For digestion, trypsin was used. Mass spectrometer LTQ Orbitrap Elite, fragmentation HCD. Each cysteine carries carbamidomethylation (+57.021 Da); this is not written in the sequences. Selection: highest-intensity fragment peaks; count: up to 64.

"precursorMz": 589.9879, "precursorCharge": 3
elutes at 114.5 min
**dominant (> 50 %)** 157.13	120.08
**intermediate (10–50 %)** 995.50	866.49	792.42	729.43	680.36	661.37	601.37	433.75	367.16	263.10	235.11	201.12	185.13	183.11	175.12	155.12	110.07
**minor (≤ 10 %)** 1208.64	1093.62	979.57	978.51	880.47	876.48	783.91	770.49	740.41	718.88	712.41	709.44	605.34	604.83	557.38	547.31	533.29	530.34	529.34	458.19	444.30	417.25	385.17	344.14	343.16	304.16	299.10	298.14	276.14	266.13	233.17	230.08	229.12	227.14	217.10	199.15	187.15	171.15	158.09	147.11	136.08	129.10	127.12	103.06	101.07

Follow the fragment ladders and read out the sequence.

Precursor m/z 589.9879 at 3+ works out to 1766.942 Da neutral mass.

Reading from the C-terminal end, the y series starts at water plus a proton (19.018):
y1 175.12: +156.10 = R
y2 304.16: +129.04 = E
y3 417.25: +113.09 = L/I
y4 530.34: +113.09 = L/I
y5 601.37: +71.03 = A
y6 729.43: +128.06 = Q
y7 866.49: +137.06 = H
y8 979.57: +113.08 = L/I
y9 1093.62: +114.05 = N
y10 1208.64: +115.02 = D
Gap between the last y ion and the whole peptide (MH+): 559.31 = a stretch that the mass alone does not identify

Together the steps give <gap 559.31>DNLHQALLER, with each open stretch written as its mass. I and L are not distinguished.

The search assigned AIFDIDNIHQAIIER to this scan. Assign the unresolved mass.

AIFDI weighs 559.301, for the gap of 559.31.
Peptide mass: 1766.932 Da (calculated).

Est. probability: 0.99
Assignments:
157.13  a_2
120.08  immonium F
866.49  y_7
729.43  y_6
175.12  y_1
185.13  b_2
110.07  immonium H
601.37  y_5
201.12  internal-DI-CO
433.75  y_7^2
263.10  internal-FD
792.42  y_13^2
661.37  y_11^2
235.11  internal-FD-CO
417.25  y_3
530.34  y_4
718.88  y_12^2
604.83  y_10^2
229.12  internal-DI
343.16  internal-IDN
1208.64  y_10
979.57  y_8
1093.62  y_9
230.08  internal-DN
304.16  y_2
547.31  y_9^2
783.91  y_13-NH3^2
266.13  internal-HQ
712.41  y_6-NH3
458.19  internal-DIDN
158.09  y_1-NH3
101.07  immonium Q